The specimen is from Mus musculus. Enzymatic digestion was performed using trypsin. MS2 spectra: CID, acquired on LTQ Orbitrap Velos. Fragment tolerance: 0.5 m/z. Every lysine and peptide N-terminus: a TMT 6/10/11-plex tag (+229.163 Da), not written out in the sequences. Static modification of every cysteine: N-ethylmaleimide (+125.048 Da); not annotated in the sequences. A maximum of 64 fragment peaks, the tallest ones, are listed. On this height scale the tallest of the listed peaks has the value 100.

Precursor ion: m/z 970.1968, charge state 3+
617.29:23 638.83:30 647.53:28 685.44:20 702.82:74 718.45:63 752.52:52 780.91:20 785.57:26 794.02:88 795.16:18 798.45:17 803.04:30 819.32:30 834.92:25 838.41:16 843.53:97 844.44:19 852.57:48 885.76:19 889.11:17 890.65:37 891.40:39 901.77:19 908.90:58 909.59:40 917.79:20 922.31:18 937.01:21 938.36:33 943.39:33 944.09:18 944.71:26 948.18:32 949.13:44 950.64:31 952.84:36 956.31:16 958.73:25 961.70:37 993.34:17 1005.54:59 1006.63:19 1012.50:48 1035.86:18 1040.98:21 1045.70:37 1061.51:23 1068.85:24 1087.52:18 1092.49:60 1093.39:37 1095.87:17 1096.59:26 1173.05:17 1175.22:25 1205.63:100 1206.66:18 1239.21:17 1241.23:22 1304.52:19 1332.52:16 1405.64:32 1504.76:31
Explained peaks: 718.45 y4 | 819.32 y5 | 1005.54 y7 | 1092.49 y8 | 1205.63 y9 | 1304.52 y10 | 1405.64 y11 | 1504.76 y12 | 885.76 y14^2+ | 685.44 b4 | 798.45 b5 | 638.83 b9^2+ | 752.52 b11^2+ | 803.04 b12^2+ | 852.57 b13^2+ | 908.90 b14^2+ | 952.84 b15^2+ | 1045.70 b17^2+ | 1096.59 b18^2+ | 1006.63 y7 13C | 1093.39 y8 13C | 1206.66 y9 13C
Assignment: ELVNLINNHQVTVISGETGCGK
How sure: 0.99
Calculated monoisotopic mass: 2907.5530 Da | Mass error: +5.4 ppm | Cleavages seen: 12 of 21 | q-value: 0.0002 | From protein: ATP-dependent DNA/RNA helicase DHX36 (Dhx36, Q8VHK9) | Taxon: Mus musculus